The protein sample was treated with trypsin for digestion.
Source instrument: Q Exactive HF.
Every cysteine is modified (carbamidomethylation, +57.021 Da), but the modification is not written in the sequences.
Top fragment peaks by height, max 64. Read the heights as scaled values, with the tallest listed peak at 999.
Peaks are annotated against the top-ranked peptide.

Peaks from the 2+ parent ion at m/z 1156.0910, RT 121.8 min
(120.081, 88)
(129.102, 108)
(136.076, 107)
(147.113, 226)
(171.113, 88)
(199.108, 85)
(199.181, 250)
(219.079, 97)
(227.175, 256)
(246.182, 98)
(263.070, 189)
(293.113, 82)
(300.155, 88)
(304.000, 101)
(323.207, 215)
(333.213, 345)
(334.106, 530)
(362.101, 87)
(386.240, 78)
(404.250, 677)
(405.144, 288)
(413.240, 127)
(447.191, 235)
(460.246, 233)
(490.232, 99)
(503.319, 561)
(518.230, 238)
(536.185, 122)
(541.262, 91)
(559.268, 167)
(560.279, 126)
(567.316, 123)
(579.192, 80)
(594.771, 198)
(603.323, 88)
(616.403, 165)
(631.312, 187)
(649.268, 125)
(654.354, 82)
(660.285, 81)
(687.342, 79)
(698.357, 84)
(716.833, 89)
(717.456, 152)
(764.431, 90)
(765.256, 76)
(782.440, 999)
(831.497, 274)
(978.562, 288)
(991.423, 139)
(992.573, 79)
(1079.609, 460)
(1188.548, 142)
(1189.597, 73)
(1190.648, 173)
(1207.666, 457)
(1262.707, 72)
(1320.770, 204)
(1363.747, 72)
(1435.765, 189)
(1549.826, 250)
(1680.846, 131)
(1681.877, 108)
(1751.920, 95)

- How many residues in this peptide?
  Residues: 21.

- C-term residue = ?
  Lysine, symbol K.

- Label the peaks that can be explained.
  147.113 is y1 +K, 246.182 is y2 +V, 333.213 is y3 +S, 404.250 is y4 +A, 503.319 is y5 +V, 616.403 is y6 +I, 717.456 is y7 +T, 831.497 is y8 +N, 978.562 is y9 +F, 1079.609 is y10 +T, 1207.666 is y11 +Q, 1435.765 is y13 +DI, 1549.826 is y14 +N, 1680.846 is y15 +M, 227.175 is b2 +IL, 413.240 is b4 +AD, 560.279 is b5 +M[+15.9949], 631.312 is b6 +A, 991.423 is b9 +MND, 129.102 is y1-H2O, 386.240 is y4-H2O, 1190.648 is y11-NH3, 567.316 is b6-CH4SO, 698.357 is b7-CH4SO, 199.181 is a2, 171.113 is internal VA, 219.079 is internal M[+15.9949]A, 263.070 is internal DM[+15.9949], 300.155 is internal LAD, 334.106 is internal ADM[+15.9949], 405.144 is internal ADM[+15.9949]A, 447.191 is internal LADM[+15.9949], 120.081 is imm. F

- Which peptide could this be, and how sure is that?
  {"ILADM[+15.9949]AMNDIQTFNTIVASVK": "99%"}
Likely co-fragmented peptide: TPSSSVTQEEAAMLYEFMTTGVNPLPPKPESK (3+, m/z 1156.23): 199.108 is b2, 559.268 is b6, 782.440 is y7, 992.573 is y9, 1262.707 is y12